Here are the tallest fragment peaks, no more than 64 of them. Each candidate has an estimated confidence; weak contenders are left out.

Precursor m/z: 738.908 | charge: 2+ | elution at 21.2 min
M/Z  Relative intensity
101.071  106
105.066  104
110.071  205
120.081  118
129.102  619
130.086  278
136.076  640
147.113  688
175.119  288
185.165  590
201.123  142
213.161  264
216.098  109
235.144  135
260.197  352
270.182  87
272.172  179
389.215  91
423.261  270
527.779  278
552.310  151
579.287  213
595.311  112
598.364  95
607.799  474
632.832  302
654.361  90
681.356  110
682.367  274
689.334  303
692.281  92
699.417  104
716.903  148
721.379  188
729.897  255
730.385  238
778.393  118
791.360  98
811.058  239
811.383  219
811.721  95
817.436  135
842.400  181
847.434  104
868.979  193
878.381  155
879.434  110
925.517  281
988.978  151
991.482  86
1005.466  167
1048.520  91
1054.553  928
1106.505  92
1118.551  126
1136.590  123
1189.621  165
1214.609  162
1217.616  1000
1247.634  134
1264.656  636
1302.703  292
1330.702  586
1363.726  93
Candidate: IVGATRTPEEYLK
Estimated confidence: high
Modifications: none | Matched intensity: 66% | Bond coverage: 11 of 12 | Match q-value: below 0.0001 | Taxon: Akkermansia muciniphila | Neutral mass: 1475.801 Da | Order not fixed by the main ion series: T5-R6
Fragment assignments: 129.102 -> y1-H2O+ | 130.086 -> y1-NH3+ | 136.076 -> immonium Y | 147.113 -> y1+ | 185.165 -> a2+ | 213.161 -> b2+ | 260.197 -> y2+ | 270.182 -> b3+ | 423.261 -> y3+ | 527.779 -> b10++ | 552.310 -> y4+ | 595.311 -> y10-H2O++ | 598.364 -> b6+ | 632.832 -> y11++ | 681.356 -> y5+ | 682.367 -> y12++ | 699.417 -> b7+ | 729.897 -> prec-H2O++ | 730.385 -> prec-NH3++ | 778.393 -> y6+ | 879.434 -> y7+ | 925.517 -> b9+ | 1054.553 -> b10+ | 1136.590 -> y9+ | 1189.621 -> y10-H2O+ | 1217.616 -> b11+ | 1247.634 -> y11-NH3+ | 1264.656 -> y11+ | 1302.703 -> a12+ | 1330.702 -> b12+ | 1363.726 -> y12+

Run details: The specimen is from Akkermansia muciniphila ATCC BAA-835. Sample conditions: strain: MucT (ATCC BAA-835); material: cells; medium: basal medium; treatment: vehicle control; time: 12 h. Protein digestion was performed with trypsin. Fragment spectra were generated by HCD and measured on Orbitrap Exploris 480.